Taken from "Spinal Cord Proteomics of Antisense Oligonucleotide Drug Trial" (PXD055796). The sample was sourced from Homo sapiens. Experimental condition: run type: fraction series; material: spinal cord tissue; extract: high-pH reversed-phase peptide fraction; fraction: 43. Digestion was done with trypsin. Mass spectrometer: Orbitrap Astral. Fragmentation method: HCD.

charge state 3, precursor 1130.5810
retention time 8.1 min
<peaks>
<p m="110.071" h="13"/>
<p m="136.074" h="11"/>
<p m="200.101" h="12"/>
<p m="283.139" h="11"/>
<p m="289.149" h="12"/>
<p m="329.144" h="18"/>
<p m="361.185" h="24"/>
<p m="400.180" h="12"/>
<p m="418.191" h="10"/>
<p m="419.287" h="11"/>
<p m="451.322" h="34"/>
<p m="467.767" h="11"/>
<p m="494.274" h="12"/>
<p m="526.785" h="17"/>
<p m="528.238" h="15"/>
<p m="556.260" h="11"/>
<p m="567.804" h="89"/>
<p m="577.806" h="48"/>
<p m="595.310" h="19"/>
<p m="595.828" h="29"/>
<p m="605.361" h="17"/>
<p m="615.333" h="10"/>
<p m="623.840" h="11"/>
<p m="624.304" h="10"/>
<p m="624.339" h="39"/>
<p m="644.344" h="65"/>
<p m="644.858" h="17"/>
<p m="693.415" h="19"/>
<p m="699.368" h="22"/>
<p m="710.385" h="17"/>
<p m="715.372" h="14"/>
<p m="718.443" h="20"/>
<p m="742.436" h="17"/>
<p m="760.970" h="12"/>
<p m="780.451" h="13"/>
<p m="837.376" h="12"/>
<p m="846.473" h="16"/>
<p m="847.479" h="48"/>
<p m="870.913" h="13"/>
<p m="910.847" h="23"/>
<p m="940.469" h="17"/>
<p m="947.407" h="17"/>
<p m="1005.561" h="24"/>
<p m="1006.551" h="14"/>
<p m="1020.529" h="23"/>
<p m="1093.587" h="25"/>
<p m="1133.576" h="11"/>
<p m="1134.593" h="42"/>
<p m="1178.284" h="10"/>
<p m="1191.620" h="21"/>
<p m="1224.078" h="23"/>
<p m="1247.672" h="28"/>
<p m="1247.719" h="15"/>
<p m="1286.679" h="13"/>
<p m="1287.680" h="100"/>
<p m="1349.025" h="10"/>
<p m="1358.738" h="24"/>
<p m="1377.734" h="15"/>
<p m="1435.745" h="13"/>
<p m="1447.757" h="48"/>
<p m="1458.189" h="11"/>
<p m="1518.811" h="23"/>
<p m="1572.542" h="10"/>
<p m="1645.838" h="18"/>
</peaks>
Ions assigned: y1 (451.322); y7 (1093.587); y8^2 (595.828); y9 (1287.680); y9^2 (644.344); b3 (605.361); b4 (718.443); b5 (847.479); b7 (1005.561); b8 (1134.593); b9 (1247.672); b11 (1447.757); b12 (1518.811); y10-H2O^2 (699.368); b10-H2O (1358.738); int. AGA (200.101); int. AQE (329.144); int. EAAQ (400.180); int. PSQSQ (528.238)
Candidates, best first:
1) [TMTpro]-QATLESAELEAAQEAGAQPPPSQSQDK[TMTpro], 0.90
PTMs: a TMTpro tag on the N-terminus and a TMTpro tag on K27; Elemental formula: C131[13C]14H235N35[15N]4O53; Theoretical neutral mass: 3388.7244 Da; Precursor mass error: -0.9 ppm; Bonds covered: 12 of 26; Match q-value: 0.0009; Taxon: Homo sapiens; Order taken from the database: Q1-T3, S6-A7, E10-A11, Q13-Q18, P21-D26